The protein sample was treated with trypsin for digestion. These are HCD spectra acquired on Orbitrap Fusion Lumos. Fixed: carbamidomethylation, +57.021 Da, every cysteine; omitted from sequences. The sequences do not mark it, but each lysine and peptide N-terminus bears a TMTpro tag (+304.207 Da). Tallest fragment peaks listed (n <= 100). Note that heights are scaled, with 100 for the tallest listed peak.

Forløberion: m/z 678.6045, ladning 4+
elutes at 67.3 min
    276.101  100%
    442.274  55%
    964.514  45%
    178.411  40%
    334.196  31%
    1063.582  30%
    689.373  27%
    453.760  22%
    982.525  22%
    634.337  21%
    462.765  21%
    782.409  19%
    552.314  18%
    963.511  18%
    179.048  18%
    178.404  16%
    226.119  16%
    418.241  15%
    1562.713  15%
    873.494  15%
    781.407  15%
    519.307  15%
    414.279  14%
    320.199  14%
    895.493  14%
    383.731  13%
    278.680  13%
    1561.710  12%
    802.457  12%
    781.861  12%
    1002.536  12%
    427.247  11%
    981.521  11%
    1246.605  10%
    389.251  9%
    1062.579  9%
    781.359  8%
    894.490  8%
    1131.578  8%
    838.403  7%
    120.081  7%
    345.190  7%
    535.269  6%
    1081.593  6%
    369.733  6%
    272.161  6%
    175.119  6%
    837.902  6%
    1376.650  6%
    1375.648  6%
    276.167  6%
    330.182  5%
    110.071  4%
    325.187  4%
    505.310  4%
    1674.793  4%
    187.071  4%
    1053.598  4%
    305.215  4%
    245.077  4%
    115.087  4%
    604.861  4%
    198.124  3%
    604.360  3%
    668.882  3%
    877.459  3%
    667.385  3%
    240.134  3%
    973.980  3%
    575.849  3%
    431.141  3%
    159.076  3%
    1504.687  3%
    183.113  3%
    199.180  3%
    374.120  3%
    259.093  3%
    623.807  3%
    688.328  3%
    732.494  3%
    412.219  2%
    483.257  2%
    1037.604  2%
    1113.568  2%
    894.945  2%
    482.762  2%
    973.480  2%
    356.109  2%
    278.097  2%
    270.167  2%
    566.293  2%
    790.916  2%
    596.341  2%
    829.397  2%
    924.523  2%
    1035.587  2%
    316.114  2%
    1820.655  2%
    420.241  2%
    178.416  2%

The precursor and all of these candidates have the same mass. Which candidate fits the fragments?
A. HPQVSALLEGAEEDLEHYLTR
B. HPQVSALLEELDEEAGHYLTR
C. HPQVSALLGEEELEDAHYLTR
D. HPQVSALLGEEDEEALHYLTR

D; HPQVSALLGEEDEEALHYLTR. In terms of matched b and y ions, the counts are 25 for A, 22 for B, 29 for C and 35 for D.

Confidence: 99%
Peaks accounted for: imm. H (110.071); int(SA) (159.076); y1 (175.119); int(GE) (187.071); int(PQ-CO) (198.124); int(PQ) (226.119); int(ED) (245.077); int(EE) (259.093); b2²⁺ (270.167); int(SAL) (272.161); y2 (276.167); cleaved tag (305.215); int(GEE) (316.114); b3-H2O²⁺ (325.187); b3²⁺ (334.196); y5²⁺ (345.190); int(EED-H2O) (356.109); int(EED) (374.120); b4²⁺ (383.731); y3 (389.251); int(PQVS) (412.219); a1 (414.279); b5-H2O²⁺ (418.241); b5²⁺ (427.247); int(GEED) (431.141); b1 (442.274); b6-H2O²⁺ (453.760); b6²⁺ (462.765); int(PQVSA) (483.257); b7²⁺ (519.307); y4 (552.314); y9²⁺ (566.293); b8²⁺ (575.849); int(PQVSAL) (596.341); b9²⁺ (604.360); b9²⁺ 13C (604.861); y10²⁺ (623.807); b3 (667.385); b10²⁺ (668.882); y11²⁺ (688.328); y5 (689.373); y13²⁺ (781.359); y13²⁺ 13C (781.861); b12-NH3²⁺ (782.409); b12²⁺ (790.916); y6 (802.457); y14-NH3²⁺ (829.397); y14²⁺ (837.902); y14²⁺ 13C (838.403); y7 (873.494); b6 (924.523); y17²⁺ (973.480); y17²⁺ 13C (973.980); y8 (1002.536); b7 (1037.604); y9-H2O (1113.568); y9 (1131.578); y10 (1246.605); y11 (1375.648); y11 13C (1376.650); y12 (1504.687); y13 (1561.710); y13 13C (1562.713); y14 (1674.793)